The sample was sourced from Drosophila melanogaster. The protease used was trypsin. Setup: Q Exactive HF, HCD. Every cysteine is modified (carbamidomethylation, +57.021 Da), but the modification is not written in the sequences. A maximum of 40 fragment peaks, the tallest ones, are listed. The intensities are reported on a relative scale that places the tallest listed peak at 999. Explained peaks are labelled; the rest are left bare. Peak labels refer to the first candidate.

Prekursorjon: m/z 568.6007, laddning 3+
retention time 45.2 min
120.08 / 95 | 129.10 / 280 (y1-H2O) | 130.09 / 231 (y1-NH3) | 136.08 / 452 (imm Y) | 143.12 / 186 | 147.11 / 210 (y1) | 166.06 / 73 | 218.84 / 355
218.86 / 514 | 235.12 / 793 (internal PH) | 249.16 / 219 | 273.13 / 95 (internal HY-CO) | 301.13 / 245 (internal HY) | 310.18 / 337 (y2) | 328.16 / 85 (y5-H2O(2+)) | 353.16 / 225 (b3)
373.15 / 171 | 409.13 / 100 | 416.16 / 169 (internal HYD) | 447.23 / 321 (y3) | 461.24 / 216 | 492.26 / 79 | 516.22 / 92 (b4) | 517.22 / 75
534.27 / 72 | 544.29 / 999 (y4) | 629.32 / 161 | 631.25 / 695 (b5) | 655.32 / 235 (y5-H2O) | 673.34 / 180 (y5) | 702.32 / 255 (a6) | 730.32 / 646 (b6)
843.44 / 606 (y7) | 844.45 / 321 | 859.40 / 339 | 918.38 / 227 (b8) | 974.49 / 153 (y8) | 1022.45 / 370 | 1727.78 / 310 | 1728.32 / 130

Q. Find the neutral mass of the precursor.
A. 1702.780 Da. Working: subtract the proton mass 1.00728 from the m/z, then multiply by 3.

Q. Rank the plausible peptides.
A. NTHYDVMGLEPHYK
Reliability: near certain

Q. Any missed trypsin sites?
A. It has none.

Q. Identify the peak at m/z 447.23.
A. The peak at m/z 447.23 belongs to y3, i.e. the last 3 residues (HYK), charge 1+.

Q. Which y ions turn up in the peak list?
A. y1, y2, y3, y4, y5, y7 and y8.

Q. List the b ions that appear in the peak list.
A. b3, b4, b5, b6 and b8.